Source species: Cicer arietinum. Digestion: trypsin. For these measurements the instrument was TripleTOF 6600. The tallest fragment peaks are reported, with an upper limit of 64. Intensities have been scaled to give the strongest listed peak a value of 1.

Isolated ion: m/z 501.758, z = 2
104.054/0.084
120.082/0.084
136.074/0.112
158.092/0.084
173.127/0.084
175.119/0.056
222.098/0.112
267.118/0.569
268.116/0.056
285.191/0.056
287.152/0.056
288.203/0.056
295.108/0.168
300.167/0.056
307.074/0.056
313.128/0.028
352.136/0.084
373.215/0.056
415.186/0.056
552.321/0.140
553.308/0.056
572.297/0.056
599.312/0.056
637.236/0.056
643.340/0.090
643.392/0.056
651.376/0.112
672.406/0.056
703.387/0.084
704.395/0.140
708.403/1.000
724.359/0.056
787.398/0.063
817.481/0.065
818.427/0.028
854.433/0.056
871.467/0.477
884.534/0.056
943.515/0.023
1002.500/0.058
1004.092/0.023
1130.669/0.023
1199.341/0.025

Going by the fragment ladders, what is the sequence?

Precursor at m/z 501.758 and 2+, hence neutral mass 1001.501 Da.

From a start of water plus a proton (19.018), the y ions read from the C-terminal end:
y1 175.119: +156.101 = R
y2 288.203: +113.084 = L/I
y4 552.321: +264.118 = a mass that would fit T + Y
y5 651.376: +99.055 = V
y6 708.403: +57.027 = G
y7 871.467: +163.064 = Y
Step from the final y ion to the whole peptide (MH+): 131.04 = M

The b series is read from the N-terminus and starts from a proton (1.007):
b2 295.108: +294.101 = a mass that would fit F + M(+15.99), or M + Y
b3 352.136: +57.028 = G

Sequence with mass gaps: MYGV[gap 264.118]LR. L = Leu or Ile.

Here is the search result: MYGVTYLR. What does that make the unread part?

Gap 264.118 -> TY (264.111)
The peptide's calculated mass is 1001.500 Da.

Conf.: 99%
Interpreted peaks:
mz,ion
104.054,imm. M
136.074,imm. Y
158.092,y(1)-NH3+
175.119,y(1)+
267.118,a(2)+
288.203,y(2)+
295.108,b(2)+
352.136,b(3)+
552.321,y(4)+
651.376,y(5)+
708.403,y(6)+
854.433,y(7)-NH3+
871.467,y(7)+
1002.500,precursor+